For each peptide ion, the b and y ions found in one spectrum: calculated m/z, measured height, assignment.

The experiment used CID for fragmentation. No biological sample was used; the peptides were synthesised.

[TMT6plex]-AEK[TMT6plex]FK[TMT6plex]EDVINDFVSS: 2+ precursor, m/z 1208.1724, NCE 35
768.455,0.38 <b7^2>
787.508,0.02 <b3>
817.990,0.08 <b8^2>
874.532,0.13 <b9^2>
931.553,0.09 <b10^2>
934.576,0.01 <b4>
989.067,1.00 <b11^2>
993.551,0.02 <y13^2>
1058.072,0.01 <y14^2>
1062.601,0.36 <b12^2>
1112.135,0.39 <b13^2>
1155.651,0.06 <b14^2>
1291.834,0.01 <b5>
1420.877,0.02 <b6>
1535.904,0.07 <b7>
1634.972,0.02 <b8>
1748.056,0.02 <b9>

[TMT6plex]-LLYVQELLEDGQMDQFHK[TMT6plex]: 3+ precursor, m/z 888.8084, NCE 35
257.171,0.05 <y2^2>
330.705,0.04 <y3^2>
343.254,0.13 <b1>
376.276,0.63 <y1>
394.734,0.09 <y4^2>
452.248,0.08 <y5^2>
456.338,0.19 <b2>
513.335,0.63 <y2>
517.768,0.17 <y6^2>
581.797,0.03 <y7^2>
610.308,1.00 <y8^2>
619.402,0.40 <b3>
660.403,0.49 <y3>
667.822,0.27 <y9^2>
718.470,0.53 <b4>
732.343,0.18 <y10^2>
788.462,0.36 <y4>
845.427,0.29 <y12^2>
846.529,0.36 <b5>
903.489,0.37 <y5>
909.948,0.06 <y13^2>
973.978,0.03 <y14^2>
975.571,0.64 <b6>
1023.512,0.10 <y15^2>
1034.529,0.35 <y6>
1088.655,0.56 <b7>
1105.043,0.14 <y16^2>
1145.075,0.53 <b17^2>
1161.586,0.17 <y17^2>
1162.588,0.10 <y7>
1201.739,0.39 <b8>
1219.609,0.22 <y8>
1330.782,0.28 <b9>
1334.636,0.20 <y9>
1445.809,0.55 <b10>
1463.679,0.12 <y10>
1502.830,0.07 <b11>
1576.763,0.05 <y11>
1630.889,0.09 <b12>
1689.847,0.01 <y12>
1761.929,0.03 <b13>
1876.956,0.13 <b14>

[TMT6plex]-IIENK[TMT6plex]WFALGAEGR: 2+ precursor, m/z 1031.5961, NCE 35
343.254,0.38 <b1>
456.338,0.38 <b2>
489.242,0.50 <y5>
585.381,0.50 <b3>
602.326,0.44 <y6>
673.363,0.44 <y7>
682.388,0.19 <y10^2>
695.418,0.25 <b7^2>
699.424,0.19 <b4>
730.937,0.25 <b8^2>
739.409,1.00 <y11^2>
787.479,0.44 <b9^2>
803.931,0.19 <y12^2>
815.990,0.38 <b10^2>
820.431,0.50 <y8>
851.508,0.31 <b11^2>
860.473,0.81 <y13^2>
916.030,0.50 <b12^2>
944.540,0.56 <b13^2>
1006.510,0.44 <y9>
1056.682,0.38 <b5>
1242.761,0.25 <b6>
1363.768,0.31 <y10>
1389.829,0.38 <b7>
1460.867,0.38 <b8>
1477.811,0.62 <y11>
1573.951,0.50 <b9>
1606.854,0.50 <y12>
1630.972,0.12 <b10>
1702.009,0.12 <b11>
1719.938,0.62 <y13>
1831.052,0.62 <b12>
1888.073,0.31 <b13>

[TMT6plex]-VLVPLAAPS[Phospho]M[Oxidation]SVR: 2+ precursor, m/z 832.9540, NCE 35
329.239,0.06 <b1>
361.219,0.01 <y3>
386.657,0.04 <y6^2>
442.323,0.13 <b2>
457.694,0.05 <y8^2>
508.255,0.04 <y4>
514.236,0.02 <y9^2>
541.391,0.37 <b3>
562.762,0.01 <y10^2>
638.444,0.03 <b4>
668.838,0.01 <y12^2>
675.253,0.06 <y5>
751.528,1.00 <b5>
772.306,0.11 <y6>
822.565,0.02 <b6>
843.343,0.01 <y7>
893.602,0.18 <b7>
914.380,0.02 <y8>
1027.464,0.09 <y9>
1124.517,0.16 <y10>
1223.585,0.02 <y11>
1336.669,0.02 <y12>
1490.789,0.02 <b12>

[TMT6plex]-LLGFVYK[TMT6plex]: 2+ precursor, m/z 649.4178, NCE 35
343.254,0.70 <b1>
376.276,0.30 <y1>
393.242,0.02 <y4^2>
421.752,0.04 <y5^2>
456.338,0.54 <b2>
478.294,0.03 <y6^2>
513.360,0.40 <b3>
539.339,0.70 <y2>
638.407,0.35 <y3>
660.428,0.35 <b4>
759.497,0.49 <b5>
785.476,0.28 <y4>
842.497,1.00 <y5>
922.560,0.20 <b6>
955.581,1.00 <y6>

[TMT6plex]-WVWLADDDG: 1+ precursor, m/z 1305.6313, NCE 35
416.250,0.19 <b1>
515.318,0.50 <b2>
701.397,0.65 <b3>
791.321,0.03 <y7>
814.481,0.75 <b4>
885.518,0.48 <b5>
890.389,0.01 <y8>
1000.545,0.88 <b6>
1115.572,0.81 <b7>
1230.599,1.00 <b8>

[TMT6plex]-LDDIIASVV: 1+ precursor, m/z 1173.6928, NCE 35
343.254,0.03 <b1>
458.281,0.24 <b2>
573.308,1.00 <b3>
686.392,0.58 <b4>
799.476,0.68 <b5>
870.513,0.60 <b6>
957.545,0.41 <b7>
1056.614,0.18 <b8>

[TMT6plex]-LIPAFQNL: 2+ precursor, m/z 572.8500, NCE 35
246.145,0.15 <y2>
343.254,0.11 <b1>
374.203,0.11 <y3>
456.338,1.00 <b2>
521.272,0.09 <y4>
624.428,0.23 <b4>
689.362,0.70 <y6>
771.497,0.30 <b5>
802.446,0.04 <y7>
899.555,0.49 <b6>
1013.598,0.06 <b7>

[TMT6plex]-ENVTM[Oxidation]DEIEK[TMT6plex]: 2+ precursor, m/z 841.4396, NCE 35
359.213,0.23 <b1>
376.276,0.52 <y1>
473.256,0.23 <b2>
505.318,0.25 <y2>
555.781,0.01 <y7^2>
572.324,0.36 <b3>
618.402,0.34 <y3>
673.372,0.15 <b4>
747.445,1.00 <y4>
820.407,0.09 <b5>
862.472,0.10 <y5>
935.434,0.68 <b6>
1009.507,0.10 <y6>
1064.477,0.23 <b7>
1110.555,0.26 <y7>
1177.561,0.14 <b8>
1209.623,0.08 <y8>
1306.603,0.34 <b9>
1323.666,0.18 <y9>

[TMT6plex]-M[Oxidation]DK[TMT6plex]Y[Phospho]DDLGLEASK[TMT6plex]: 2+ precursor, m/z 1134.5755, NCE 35
376.276,0.14 <y1>
377.206,0.03 <b1>
463.308,0.11 <y2>
473.792,0.01 <y7^2>
492.233,0.09 <b2>
531.306,0.01 <y8^2>
534.345,0.23 <y3>
588.819,0.01 <y9^2>
663.387,0.10 <y4>
710.334,0.02 <y10^2>
718.333,0.01 <b7^2>
776.472,0.08 <y5>
803.385,0.03 <b9^2>
833.493,0.18 <y6>
849.490,0.05 <b3>
867.907,0.04 <b10^2>
888.963,0.40 <y11^2>
903.425,0.03 <b11^2>
946.577,1.00 <y7>
1061.604,0.72 <y8>
1092.520,0.11 <b4>
1176.631,0.11 <y9>
1207.547,0.33 <b5>
1322.574,0.45 <b6>
1419.661,0.03 <y10>
1435.658,0.09 <b7>
1492.680,0.02 <b8>
1605.764,0.05 <b9>
1734.806,0.11 <b10>
1776.918,0.18 <y11>
1805.843,0.06 <b11>
1891.945,0.04 <y12>
1892.875,0.03 <b12>